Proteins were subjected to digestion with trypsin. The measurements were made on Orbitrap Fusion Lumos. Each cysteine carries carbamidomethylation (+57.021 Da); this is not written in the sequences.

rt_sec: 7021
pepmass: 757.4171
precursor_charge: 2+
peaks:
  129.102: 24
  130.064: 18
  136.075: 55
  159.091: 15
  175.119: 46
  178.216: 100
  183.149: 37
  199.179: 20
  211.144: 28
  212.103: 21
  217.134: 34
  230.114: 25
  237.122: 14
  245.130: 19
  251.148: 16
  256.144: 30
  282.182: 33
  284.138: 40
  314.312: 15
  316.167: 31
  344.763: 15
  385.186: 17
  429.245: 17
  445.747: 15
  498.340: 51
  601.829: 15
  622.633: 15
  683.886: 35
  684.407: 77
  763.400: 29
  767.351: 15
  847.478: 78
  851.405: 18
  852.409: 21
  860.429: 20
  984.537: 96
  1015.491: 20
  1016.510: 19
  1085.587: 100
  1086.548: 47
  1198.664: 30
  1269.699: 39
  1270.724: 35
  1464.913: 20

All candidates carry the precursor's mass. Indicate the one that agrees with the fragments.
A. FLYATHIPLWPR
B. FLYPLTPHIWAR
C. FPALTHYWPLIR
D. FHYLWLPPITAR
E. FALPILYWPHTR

Selected: C, FPALTHYWPLIR. The counts of b and y ions that match are 2 for A, 2 for B, 13 for C, 3 for D and 4 for E.

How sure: 99%
Peak identities: 136.075 immonium Y | 159.091 immonium W | 175.119 y1 | 183.149 PL-CO internal | 211.144 PL internal | 217.134 a2 | 245.130 b2 | 256.144 WP-CO internal | 282.182 PAL internal | 284.138 WP internal | 316.167 b3 | 429.245 b4 | 498.340 y4 | 683.886 y11(2+) | 684.407 y5 | 847.478 y6 | 984.537 y7 | 1016.510 b8 | 1085.587 y8 | 1198.664 y9 | 1269.699 y10